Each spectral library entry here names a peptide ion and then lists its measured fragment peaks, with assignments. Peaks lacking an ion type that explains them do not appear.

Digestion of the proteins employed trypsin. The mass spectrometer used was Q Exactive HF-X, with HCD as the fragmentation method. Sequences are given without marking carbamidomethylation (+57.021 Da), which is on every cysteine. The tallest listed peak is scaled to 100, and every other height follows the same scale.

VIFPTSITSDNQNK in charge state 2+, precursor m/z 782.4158
120.083	51	immonium F
129.104	34	y1-H2O
147.115	27	y1
185.167	71	a2
213.163	100	b2
244.133	9	y2-NH3
261.160	17	y2
503.260	13	y4
602.802	70	y11(2+)
618.294	25	y5
676.336	49	y12(2+)
705.328	17	y6
806.371	49	y7
919.463	12	y8
1006.495	34	y9
1107.537	27	y10
1204.597	79	y11
1351.666	21	y12
ID confidence: high

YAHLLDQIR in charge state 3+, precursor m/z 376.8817
101.073	4	immonium Q
110.073	31	immonium H
136.078	100	immonium Y
158.094	7	y1-NH3
175.121	36	y1
181.111	8	int. AH-CO
207.114	3	a2
209.106	45	int. AH
223.158	6	int. HL-CO
244.096	4	int. DQ
251.154	8	int. HL
271.180	5	y2-NH3
288.207	23	y2
322.191	22	int. AHL
354.160	4	b3-H2O
372.171	49	b3
399.241	35	y3-NH3
416.267	29	y3
435.277	4	int. AHLL
439.254	3	y7-NH3(2+)
447.767	11	y7(2+)
457.261	8	a4
474.778	4	y8-NH3(2+)
479.270	3	int. HLLD
483.286	9	y8(2+)
485.256	14	b4
514.268	9	y4-NH3
531.295	41	y4
598.346	4	b5
627.358	4	y5-NH3
644.382	20	y5
740.441	4	y6-NH3
757.466	26	y6
ID confidence: high